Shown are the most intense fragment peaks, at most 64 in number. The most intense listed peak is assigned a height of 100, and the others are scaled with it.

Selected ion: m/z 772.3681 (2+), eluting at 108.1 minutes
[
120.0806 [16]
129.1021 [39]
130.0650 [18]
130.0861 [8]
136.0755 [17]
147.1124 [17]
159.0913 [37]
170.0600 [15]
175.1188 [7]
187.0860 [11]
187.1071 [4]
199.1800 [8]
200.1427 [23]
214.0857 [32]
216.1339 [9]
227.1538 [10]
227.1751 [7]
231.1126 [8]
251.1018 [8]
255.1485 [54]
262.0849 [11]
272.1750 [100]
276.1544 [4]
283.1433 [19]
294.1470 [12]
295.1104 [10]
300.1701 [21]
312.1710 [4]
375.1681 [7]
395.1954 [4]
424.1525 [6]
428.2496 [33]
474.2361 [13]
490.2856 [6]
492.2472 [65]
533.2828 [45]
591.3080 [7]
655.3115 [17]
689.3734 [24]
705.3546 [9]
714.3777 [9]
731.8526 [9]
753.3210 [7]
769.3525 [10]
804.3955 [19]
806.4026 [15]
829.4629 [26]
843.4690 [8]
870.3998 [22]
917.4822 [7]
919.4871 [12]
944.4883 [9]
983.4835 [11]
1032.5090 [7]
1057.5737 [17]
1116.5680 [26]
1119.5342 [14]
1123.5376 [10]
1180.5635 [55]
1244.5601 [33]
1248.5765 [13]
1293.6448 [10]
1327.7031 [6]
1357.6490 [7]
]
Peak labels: 147.1124: y1 | 294.1470: y2 | 395.1954: y3 | 492.2472: y4 | 655.3115: y5 | 769.3525: y6 | 870.3998: y7 | 983.4835: y8 | 1244.5601: y11 | 1357.6490: y12 | 300.1701: b2 | 129.1021: y1-H2O | 130.0861: y1-NH3 | 428.2496: y4-CH4SO | 474.2361: y4-H2O | 591.3080: y5-CH4SO | 705.3546: y6-CH4SO | 806.4026: y7-CH4SO | 919.4871: y8-CH4SO | 1123.5376: y10-CH4SO | 1180.5635: y11-CH4SO | 1293.6448: y12-CH4SO | 272.1750: a2 | 262.0849: int. GGM(+15.99) | 375.1681: int. NYP | 136.0755: Imm-Y | 159.0913: Imm-W
Plausible peptides: {"WLGGM(+15.99)LTNYPTM(+15.99)K": "99%"}
Modifications: oxidation on M5 and oxidation on M12
Precursor error: +0.4 ppm
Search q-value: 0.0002
Neutral mass: 1542.722 Da
Order not fixed by the main ion series: G3-M5

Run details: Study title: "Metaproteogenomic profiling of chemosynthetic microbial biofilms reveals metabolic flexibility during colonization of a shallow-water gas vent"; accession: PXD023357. Recorded for this sample: organism: microbial mat metagenome (Epsilon- and Gammaproteobacteria); material: filamentous microbial biofilm; setting: shallow-water marine gas vent, about 3 m depth; extract: total protein, Laemmli buffer and urea, in-gel trypsin digest; method: label-free nanoLC-MS/MS, C18, Q Exactive HF, data-dependent acquisition. Enzyme used for proteolysis: trypsin.